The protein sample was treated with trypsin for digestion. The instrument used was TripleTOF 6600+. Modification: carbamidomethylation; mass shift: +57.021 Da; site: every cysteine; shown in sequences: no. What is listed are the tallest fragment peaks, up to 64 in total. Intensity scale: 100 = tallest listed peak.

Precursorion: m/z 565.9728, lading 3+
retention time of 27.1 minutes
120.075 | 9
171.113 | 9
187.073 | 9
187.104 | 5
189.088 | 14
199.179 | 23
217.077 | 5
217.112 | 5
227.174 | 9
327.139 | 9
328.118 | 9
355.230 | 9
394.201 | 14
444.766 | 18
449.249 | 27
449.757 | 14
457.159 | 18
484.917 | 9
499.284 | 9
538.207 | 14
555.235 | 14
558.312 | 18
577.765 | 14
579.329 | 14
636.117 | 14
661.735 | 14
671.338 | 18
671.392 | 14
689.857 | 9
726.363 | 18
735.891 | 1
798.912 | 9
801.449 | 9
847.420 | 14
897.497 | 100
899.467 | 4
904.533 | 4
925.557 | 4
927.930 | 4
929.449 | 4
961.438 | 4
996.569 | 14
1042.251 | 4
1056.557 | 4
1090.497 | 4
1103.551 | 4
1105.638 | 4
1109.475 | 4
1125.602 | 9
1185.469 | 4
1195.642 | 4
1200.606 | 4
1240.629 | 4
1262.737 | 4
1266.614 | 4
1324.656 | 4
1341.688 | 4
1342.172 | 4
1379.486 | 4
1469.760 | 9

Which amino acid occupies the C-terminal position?
Arginine [R].

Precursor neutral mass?
1694.897 Da; that is (m/z − 1.00728) times 3.

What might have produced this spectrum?
LLQTDEVPEIFHVR [99%]

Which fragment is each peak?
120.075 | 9 unknown
171.113 | 9 unknown
187.073 | 9 unknown
187.104 | 5 unknown
189.088 | 14 unknown
199.179 | 23 a(2)
217.077 | 5 unknown
217.112 | 5 unknown
227.174 | 9 b(2)
327.139 | 9 unknown
328.118 | 9 unknown
355.230 | 9 b(3)
394.201 | 14 unknown
444.766 | 18 unknown
449.249 | 27 y(7)^2
449.757 | 14 unknown
457.159 | 18 unknown
484.917 | 9 unknown
499.284 | 9 unknown
538.207 | 14 unknown
555.235 | 14 unknown
558.312 | 18 y(4)
577.765 | 14 unknown
579.329 | 14 unknown
636.117 | 14 unknown
661.735 | 14 unknown
671.338 | 18 y(11)^2
671.392 | 14 y(5)
689.857 | 9 unknown
726.363 | 18 y(12)-18^2
735.891 | 1 unknown
798.912 | 9 unknown
801.449 | 9 unknown
847.420 | 14 unknown
897.497 | 100 y(7)
899.467 | 4 unknown
904.533 | 4 unknown
925.557 | 4 unknown
927.930 | 4 unknown
929.449 | 4 unknown
961.438 | 4 unknown
996.569 | 14 y(8)
1042.251 | 4 unknown
1056.557 | 4 unknown
1090.497 | 4 unknown
1103.551 | 4 unknown
1105.638 | 4 unknown
1109.475 | 4 unknown
1125.602 | 9 y(9)
1185.469 | 4 unknown
1195.642 | 4 unknown
1200.606 | 4 unknown
1240.629 | 4 y(10)
1262.737 | 4 unknown
1266.614 | 4 unknown
1324.656 | 4 y(11)-17
1341.688 | 4 y(11)
1342.172 | 4 unknown
1379.486 | 4 unknown
1469.760 | 9 y(12)

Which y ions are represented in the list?
y4, y5, y7, y8, y9, y10, y11 and y12.